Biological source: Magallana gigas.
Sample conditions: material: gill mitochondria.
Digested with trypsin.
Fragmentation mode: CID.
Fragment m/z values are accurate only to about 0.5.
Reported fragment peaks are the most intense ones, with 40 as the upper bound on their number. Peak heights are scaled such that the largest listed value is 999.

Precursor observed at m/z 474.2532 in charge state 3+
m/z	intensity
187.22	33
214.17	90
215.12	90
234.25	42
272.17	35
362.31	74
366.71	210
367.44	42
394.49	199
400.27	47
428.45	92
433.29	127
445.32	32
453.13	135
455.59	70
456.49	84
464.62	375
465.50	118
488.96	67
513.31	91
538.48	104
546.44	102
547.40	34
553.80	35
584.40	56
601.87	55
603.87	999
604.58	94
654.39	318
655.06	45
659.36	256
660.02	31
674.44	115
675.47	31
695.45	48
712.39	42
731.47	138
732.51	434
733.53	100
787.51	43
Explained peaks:
* 603.87 = y(13)++
* 654.39 = y(14)++
* 215.12 = b(2)
* 272.17 = y(3)-NH3
* 187.22 = a(2)
* 538.48 = y(12)++ or b(11)++
Best candidate: ITMVSSGKGDVGAAK
Confidence: 0.90
Other contenders: none in contention
Intensity explained: 31%
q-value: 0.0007
Residues whose order the peaks leave open: M3-K15